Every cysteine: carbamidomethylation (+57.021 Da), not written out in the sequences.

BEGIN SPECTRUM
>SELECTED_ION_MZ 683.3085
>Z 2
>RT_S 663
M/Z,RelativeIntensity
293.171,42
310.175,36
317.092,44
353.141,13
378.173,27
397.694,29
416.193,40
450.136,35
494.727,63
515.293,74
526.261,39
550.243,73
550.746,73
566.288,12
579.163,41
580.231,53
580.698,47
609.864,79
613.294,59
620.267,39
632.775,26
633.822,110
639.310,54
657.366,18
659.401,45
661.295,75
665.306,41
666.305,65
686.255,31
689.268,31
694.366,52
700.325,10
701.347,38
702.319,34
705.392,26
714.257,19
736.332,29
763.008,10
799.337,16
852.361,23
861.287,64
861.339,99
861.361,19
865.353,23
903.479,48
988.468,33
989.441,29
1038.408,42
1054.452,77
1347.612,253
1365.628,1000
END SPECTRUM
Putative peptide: TFEKCSSDTYK
How sure: very likely, 90%
Mods: only the fixed ones; Calculated monoisotopic mass: 1364.5918 Da; Error: +7.8 ppm; Cleavages seen: 6 of 10; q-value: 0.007; Precursor neutral mass: 1364.602 Da; Order taken from the database: F2-E3, K4-C5, D8-T9, Y10-K11
Peak labels:
* 310.175 = y2
* 526.261 = y4
* 613.294 = y5
* 700.325 = y6
* 988.468 = y8
* 494.727 = y8^2
* 632.775 = y10^2
* 378.173 = b3
* 666.305 = b5
* 550.243 = y9-H2O^2
* 550.746 = y9-NH3^2
* 1038.408 = b9-H2O

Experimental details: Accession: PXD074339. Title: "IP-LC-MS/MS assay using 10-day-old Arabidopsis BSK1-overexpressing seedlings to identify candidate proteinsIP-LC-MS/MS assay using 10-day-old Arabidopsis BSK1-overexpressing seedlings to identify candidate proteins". The sample derives from Arabidopsis thaliana. The sample: material: seedlings; time: 10 days; extract: anti-GFP immunoprecipitation. The digest was prepared with trypsin. For these measurements the instrument was timsTOF Pro and fragmentation was done by CID.